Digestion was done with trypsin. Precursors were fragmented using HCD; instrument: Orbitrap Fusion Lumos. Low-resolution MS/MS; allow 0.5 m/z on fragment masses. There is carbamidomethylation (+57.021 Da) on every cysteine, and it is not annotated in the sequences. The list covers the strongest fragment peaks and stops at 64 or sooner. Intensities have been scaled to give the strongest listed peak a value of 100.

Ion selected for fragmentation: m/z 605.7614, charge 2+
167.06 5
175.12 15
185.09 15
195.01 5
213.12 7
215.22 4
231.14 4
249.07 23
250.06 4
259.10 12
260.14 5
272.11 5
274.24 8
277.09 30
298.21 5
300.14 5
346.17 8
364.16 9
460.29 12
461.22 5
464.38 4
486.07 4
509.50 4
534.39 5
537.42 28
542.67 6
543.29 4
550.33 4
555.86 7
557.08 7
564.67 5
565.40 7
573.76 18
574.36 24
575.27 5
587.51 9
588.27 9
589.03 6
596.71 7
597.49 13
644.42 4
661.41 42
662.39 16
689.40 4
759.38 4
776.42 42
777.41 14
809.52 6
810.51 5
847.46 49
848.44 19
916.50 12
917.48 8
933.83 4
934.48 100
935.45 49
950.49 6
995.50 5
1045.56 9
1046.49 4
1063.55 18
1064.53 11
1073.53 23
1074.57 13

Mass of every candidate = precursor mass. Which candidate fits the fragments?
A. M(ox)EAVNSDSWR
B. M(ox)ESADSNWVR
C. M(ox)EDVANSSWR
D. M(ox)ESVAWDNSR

B. Matched b and y ions by option: 4 for A, 12 for B, 4 for C and 7 for D.

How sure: very high, 99%
Peaks accounted for:
- y1+ +R, 175.12
- y2+ +V, 274.24
- y3+ +W, 460.29
- y4+ +N, 574.36
- y5+ +S, 661.41
- y6+ +D, 776.42
- y7+ +A, 847.46
- y8+ +S, 934.48
- y9+ +E, 1063.55
- b2+ +M(ox)E, 277.09
- b3+ +S, 364.16
- b5+ +AD, 550.33
- y5-NH3+, 644.42
- y6-NH3+, 759.38
- y8-H2O+, 916.50
- y9-H2O+, 1045.56
- b2-H2O+, 259.10
- b3-H2O+, 346.17
- a2+, 249.07
- y3+ isotope, 461.22
- y4+ isotope, 575.27
- y5+ isotope, 662.39
- y6+ isotope, 777.41
- y7+ isotope, 848.44
- y8+ isotope, 935.45
- y9+ isotope, 1064.53